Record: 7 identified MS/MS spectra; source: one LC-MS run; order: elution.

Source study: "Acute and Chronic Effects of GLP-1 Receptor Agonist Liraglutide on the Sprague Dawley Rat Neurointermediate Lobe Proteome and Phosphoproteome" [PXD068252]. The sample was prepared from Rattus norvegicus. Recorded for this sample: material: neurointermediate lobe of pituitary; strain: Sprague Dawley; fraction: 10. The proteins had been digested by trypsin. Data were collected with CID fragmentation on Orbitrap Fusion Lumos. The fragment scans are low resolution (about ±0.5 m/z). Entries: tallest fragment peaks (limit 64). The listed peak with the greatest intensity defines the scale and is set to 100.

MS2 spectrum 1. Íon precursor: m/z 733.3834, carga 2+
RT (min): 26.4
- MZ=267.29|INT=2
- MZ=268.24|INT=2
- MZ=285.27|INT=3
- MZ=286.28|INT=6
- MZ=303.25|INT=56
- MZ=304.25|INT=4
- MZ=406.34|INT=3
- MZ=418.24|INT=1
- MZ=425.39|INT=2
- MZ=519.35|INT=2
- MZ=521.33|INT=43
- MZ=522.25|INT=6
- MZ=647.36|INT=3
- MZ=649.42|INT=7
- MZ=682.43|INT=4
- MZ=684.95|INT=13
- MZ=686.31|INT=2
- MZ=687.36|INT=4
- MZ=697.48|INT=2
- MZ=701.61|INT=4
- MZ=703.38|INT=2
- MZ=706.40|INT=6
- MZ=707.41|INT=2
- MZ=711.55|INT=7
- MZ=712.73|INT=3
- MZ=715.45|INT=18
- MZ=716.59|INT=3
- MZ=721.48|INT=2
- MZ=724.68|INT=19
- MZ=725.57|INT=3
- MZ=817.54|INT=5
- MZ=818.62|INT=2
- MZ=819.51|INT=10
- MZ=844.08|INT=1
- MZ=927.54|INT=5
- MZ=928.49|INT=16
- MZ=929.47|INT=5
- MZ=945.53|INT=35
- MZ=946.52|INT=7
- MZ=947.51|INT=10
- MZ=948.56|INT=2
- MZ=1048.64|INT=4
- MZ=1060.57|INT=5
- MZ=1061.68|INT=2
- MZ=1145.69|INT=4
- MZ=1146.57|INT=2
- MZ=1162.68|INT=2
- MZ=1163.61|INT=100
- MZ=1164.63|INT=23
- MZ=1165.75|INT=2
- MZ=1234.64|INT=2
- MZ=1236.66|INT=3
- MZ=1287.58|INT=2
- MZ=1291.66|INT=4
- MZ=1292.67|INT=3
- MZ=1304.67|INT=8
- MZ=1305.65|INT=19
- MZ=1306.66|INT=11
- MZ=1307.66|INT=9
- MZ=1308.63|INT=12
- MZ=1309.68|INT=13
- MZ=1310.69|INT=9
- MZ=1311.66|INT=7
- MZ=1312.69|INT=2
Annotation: 285.27 y2-H2O; 286.28 y2-NH3; 303.25 y2; 406.34 b1; 418.24 y3; 519.35 y4; 521.33 b2; 522.25 b2 iso1; 647.36 y5; 649.42 b3; 706.40 b4; 707.41 b4 iso1; 724.68 prec-H2O^2; 817.54 y7; 818.62 y7 iso1; 819.51 b5; 927.54 y8-H2O; 928.49 y8-NH3; 945.53 y8; 946.52 y8 iso1; 947.51 b6; 948.56 b6 iso1; 1048.64 b7; 1060.57 y9; 1061.68 y9 iso1; 1145.69 b8-H2O; 1163.61 b8; 1164.63 b8 iso1; 1291.66 b9; 1292.67 b9 iso1
First choice: (tmtpro)-TN(deam)QGLQTDQR
Confidence: 99%
Explained intensity: 68%
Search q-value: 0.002

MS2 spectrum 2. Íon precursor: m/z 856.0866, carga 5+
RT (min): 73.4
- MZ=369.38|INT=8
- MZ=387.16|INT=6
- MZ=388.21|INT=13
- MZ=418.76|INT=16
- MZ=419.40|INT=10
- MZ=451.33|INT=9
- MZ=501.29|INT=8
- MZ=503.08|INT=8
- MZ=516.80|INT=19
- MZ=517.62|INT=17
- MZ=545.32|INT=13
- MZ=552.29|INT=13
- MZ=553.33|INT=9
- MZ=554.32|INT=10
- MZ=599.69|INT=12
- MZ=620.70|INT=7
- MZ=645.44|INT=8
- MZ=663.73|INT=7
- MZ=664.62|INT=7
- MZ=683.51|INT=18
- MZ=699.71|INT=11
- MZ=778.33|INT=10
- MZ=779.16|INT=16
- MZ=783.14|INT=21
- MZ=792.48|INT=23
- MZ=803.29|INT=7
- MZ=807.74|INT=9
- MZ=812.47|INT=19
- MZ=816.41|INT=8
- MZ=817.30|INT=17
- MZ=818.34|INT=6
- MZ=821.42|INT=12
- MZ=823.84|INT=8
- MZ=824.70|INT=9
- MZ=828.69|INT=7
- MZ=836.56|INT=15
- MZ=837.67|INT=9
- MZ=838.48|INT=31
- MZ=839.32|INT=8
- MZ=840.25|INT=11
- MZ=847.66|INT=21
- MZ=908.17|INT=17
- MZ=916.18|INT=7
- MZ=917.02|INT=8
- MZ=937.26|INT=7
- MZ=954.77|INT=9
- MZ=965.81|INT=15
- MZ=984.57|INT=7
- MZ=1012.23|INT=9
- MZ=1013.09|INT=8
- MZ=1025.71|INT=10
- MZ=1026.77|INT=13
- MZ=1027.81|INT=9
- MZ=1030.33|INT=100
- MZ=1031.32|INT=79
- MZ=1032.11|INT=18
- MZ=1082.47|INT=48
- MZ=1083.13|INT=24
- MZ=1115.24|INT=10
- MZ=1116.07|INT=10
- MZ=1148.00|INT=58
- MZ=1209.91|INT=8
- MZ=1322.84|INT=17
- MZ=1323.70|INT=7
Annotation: 369.38 b1^2; 418.76 b2^2; 451.33 y1; 516.80 b4^2; 699.71 y7^2; 783.14 b14^3; 817.30 b7^2; 836.56 b2; 837.67 b2 iso1; 916.18 y11^2; 965.81 y12^2; 1115.24 y15^2 or y23^3; 1116.07 b13^2
First choice: (tmtpro)-K(tmtpro)VPVPAK(tmtpro)PETSPSDVC(cam)DSAAEGEQK(tmtpro)K(tmtpro) isolated at M+1
Confidence: 98%
Explained intensity: 17%
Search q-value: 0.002

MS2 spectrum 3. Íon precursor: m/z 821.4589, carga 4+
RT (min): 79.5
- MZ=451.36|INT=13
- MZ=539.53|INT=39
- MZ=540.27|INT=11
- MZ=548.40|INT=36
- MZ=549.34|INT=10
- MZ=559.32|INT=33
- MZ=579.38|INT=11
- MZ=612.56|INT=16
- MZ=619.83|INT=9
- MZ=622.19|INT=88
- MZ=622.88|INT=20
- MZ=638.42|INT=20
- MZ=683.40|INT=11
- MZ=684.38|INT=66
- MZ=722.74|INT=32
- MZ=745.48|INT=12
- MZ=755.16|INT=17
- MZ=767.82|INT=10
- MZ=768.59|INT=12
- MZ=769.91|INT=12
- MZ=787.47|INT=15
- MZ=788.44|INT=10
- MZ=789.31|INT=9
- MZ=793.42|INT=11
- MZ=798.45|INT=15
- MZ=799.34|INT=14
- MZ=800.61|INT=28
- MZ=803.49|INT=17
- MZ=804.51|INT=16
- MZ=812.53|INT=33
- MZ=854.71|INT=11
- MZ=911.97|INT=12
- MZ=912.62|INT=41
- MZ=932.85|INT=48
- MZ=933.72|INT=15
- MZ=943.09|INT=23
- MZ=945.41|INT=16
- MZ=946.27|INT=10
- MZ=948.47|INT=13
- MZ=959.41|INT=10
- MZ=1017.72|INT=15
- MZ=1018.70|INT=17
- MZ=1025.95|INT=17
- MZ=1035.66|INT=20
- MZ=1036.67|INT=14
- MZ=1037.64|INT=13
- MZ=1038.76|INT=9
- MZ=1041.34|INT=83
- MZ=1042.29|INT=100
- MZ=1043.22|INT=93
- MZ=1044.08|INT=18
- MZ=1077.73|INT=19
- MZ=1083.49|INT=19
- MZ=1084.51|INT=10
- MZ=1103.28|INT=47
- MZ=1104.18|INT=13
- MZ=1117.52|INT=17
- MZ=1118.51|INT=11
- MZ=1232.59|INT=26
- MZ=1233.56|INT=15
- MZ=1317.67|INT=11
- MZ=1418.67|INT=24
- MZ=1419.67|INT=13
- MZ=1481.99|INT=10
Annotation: 451.36 y1; 539.53 y4^2 or b2; 548.40 y2; 549.34 y2 iso1; 559.32 b7^2; 638.42 b3; 684.38 y10^3; 722.74 y11^3; 798.45 b4; 912.62 b16^3; 932.85 y8^2; 945.41 b5; 946.27 b5 iso1; 1025.95 y10^2; 1077.73 y4; 1083.49 y11^2; 1103.28 b14^2; 1117.52 b7; 1118.51 b7 iso1; 1232.59 b8; 1233.56 b8 iso1; 1418.67 b10; 1419.67 b10 iso1
First choice: (tmtpro)-SFVC(cam)FGDDGEPQK(tmtpro)EPK(tmtpro)PK(tmtpro) isolated at M+1
Confidence: 99%
Explained intensity: 40%
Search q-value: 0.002

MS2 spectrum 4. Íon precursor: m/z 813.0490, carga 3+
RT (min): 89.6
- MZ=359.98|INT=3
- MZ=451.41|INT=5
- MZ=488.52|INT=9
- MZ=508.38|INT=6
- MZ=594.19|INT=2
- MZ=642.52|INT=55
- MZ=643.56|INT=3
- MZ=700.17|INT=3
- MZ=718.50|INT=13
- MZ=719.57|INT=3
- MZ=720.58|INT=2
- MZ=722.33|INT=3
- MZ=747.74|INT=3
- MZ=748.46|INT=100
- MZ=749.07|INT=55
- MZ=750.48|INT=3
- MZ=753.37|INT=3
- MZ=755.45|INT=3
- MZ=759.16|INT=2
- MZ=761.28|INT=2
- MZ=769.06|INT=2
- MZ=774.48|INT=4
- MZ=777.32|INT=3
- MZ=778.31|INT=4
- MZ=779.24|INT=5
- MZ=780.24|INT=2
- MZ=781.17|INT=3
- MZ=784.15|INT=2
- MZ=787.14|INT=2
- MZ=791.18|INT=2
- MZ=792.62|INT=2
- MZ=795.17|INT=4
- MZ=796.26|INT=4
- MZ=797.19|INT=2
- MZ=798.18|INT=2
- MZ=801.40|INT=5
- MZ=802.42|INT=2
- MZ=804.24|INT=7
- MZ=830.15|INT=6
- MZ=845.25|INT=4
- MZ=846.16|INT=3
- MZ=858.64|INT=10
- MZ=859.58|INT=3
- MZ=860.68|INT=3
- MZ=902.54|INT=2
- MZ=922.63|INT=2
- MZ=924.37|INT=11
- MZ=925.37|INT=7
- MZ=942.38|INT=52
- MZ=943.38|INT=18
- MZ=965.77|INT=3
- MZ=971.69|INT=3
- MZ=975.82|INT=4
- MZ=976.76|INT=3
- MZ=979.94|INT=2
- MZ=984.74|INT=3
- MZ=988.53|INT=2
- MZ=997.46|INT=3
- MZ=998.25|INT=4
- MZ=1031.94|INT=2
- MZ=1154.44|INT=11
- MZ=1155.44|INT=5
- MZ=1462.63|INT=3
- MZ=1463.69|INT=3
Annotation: 451.41 y1; 488.52 y6^2; 508.38 y2; 594.19 b5; 642.52 y9^2; 718.50 y4; 719.57 y4 iso1; 722.33 b6; 748.46 y11^2; 761.28 b7-H2O; 779.24 b7; 780.24 b7 iso1; 830.15 y12^2; 858.64 y13^2; 922.63 y14^2; 924.37 b8-H2O; 942.38 b8; 943.38 b8 iso1; 979.94 y15^2; 1154.44 b10; 1155.44 b10 iso1; 1462.63 b13; 1463.69 b13 iso1
First choice: DFSEDQGYPDPPNPC(cam)PLGK(tmtpro)
Confidence: 99%
Explained intensity: 65%

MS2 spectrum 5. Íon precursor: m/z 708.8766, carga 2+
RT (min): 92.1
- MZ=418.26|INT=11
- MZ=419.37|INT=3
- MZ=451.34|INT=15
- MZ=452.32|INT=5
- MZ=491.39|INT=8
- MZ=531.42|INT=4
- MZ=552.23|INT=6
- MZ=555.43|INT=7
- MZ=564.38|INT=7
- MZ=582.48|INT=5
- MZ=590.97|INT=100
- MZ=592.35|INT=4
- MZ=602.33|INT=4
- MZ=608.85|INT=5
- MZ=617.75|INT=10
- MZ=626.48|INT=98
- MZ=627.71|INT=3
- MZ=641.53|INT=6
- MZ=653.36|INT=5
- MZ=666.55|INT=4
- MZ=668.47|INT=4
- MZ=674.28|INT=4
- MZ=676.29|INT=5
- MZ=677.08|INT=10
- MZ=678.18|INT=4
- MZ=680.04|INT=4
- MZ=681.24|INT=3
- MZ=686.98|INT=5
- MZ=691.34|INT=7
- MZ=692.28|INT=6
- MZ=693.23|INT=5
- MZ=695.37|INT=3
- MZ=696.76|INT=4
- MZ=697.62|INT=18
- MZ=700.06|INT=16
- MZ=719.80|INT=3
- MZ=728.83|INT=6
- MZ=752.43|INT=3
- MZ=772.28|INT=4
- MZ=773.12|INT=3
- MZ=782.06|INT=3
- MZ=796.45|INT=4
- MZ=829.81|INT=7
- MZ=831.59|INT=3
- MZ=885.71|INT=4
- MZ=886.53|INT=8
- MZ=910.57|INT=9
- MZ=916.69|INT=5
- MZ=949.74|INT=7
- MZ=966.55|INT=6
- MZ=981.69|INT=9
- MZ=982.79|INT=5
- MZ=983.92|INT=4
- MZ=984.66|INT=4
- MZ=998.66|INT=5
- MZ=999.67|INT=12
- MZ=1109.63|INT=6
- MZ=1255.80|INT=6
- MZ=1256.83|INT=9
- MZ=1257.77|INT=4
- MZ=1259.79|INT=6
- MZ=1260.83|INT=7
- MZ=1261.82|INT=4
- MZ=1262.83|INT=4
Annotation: 418.26 y4-H2O; 555.43 b2; 668.47 b3; 700.06 prec-H2O^2; 796.45 b4; 910.57 b5; 981.69 b6; 982.79 b6 iso1; 1109.63 b7
First choice: (tmtpro)-YSIQNAQAAF
Confidence: 90%
Explained intensity: 12%
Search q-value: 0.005

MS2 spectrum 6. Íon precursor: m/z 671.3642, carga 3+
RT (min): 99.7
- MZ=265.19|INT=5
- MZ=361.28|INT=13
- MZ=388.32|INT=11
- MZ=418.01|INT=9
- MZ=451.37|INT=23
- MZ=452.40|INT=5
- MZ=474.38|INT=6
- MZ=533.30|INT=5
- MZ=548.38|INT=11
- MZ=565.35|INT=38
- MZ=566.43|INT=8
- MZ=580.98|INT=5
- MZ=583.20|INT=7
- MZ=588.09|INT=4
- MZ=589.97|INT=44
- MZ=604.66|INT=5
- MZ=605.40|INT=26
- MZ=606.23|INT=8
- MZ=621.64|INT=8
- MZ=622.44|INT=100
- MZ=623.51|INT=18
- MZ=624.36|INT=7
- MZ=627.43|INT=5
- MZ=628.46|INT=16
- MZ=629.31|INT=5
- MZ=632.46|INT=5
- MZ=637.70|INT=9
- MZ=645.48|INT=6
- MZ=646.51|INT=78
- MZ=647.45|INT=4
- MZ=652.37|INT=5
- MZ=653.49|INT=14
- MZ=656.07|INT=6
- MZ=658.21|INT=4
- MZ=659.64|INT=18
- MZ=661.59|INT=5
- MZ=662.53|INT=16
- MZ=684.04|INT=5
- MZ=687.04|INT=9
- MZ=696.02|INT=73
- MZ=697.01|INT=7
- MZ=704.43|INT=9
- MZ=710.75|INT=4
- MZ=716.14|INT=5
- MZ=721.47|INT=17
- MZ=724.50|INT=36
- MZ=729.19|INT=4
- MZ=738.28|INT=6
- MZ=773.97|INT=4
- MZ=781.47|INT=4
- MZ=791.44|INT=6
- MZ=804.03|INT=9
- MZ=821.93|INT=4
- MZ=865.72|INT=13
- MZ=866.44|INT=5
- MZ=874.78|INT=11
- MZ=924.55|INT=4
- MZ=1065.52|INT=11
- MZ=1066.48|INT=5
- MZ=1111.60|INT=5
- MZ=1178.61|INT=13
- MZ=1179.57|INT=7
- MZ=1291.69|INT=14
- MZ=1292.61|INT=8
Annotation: 265.19 b2; 361.28 y4^2; 418.01 y5^2; 451.37 y1; 452.40 y1 iso1; 474.38 y6^2; 533.30 b9^2; 548.38 y2-NH3; 565.35 y2; 566.43 y2 iso1; 580.98 b10-H2O^2; 588.09 y8^2; 589.97 b10^2; 605.40 y3-NH3; 606.23 y3-NH3 iso1; 622.44 y3; 646.51 b11^2; 687.04 b12-H2O^2; 696.02 b12^2; 704.43 y4-NH3; 721.47 y4; 724.50 b13^2; 781.47 b14^2; 865.72 y13-H2O^2; 874.78 y13^2; 1065.52 b9; 1066.48 b9 iso1; 1178.61 b10; 1179.57 b10 iso1; 1291.69 b11; 1292.61 b11 iso1
First choice: TYSWDNAQVILVGNK(tmtpro)
Confidence: 95%
Other candidates: TYSWDNAQVLLVGNK(tmtpro), 5%
The sequence fits with Ile and with Leu.
Explained intensity: 72%

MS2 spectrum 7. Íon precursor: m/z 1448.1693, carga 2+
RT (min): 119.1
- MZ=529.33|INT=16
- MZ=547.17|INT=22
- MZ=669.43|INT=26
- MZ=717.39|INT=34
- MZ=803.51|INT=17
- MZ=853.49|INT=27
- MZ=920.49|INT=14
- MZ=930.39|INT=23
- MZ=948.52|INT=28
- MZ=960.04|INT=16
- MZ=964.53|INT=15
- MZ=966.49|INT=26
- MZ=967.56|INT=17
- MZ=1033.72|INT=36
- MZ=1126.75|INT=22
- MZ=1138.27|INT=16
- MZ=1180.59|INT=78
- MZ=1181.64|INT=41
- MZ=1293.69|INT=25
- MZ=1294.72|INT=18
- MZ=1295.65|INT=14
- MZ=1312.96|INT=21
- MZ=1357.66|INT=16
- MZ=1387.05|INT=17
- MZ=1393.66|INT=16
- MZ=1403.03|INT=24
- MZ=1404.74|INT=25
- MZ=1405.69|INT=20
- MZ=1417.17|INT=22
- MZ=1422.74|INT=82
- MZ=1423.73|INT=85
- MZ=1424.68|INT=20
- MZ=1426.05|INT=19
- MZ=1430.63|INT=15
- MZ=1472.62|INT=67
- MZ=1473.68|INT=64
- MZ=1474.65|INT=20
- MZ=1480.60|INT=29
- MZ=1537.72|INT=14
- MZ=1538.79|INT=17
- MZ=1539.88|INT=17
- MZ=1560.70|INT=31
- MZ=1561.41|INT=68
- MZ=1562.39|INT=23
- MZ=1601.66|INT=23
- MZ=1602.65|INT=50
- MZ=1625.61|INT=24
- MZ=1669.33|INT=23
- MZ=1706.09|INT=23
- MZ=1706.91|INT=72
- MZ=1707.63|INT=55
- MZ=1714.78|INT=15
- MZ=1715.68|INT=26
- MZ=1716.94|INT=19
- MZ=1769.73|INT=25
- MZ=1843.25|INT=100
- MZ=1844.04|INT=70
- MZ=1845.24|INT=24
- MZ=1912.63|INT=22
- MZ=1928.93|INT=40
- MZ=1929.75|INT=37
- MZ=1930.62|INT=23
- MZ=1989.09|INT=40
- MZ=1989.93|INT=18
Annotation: 669.43 b3; 717.39 y7; 853.49 b5; 948.52 b6-H2O; 966.49 b6; 967.56 b6 iso1; 1180.59 y11; 1181.64 y11 iso1; 1293.69 y12; 1294.72 y12 iso1; 1357.66 b9; 1404.74 y13-H2O; 1422.74 y13; 1423.73 y13 iso1; 1472.62 b10; 1473.68 b10 iso1; 1537.72 y14; 1538.79 y14 iso1; 1601.66 b11; 1714.78 b12; 1928.93 y17; 1929.75 y17 iso1
First choice: (tmtpro)-C(cam)FGPSIC(cam)C(cam)ADELGC(cam)FVGTAEALR isolated at M+1
Confidence: 90%
Explained intensity: 40%
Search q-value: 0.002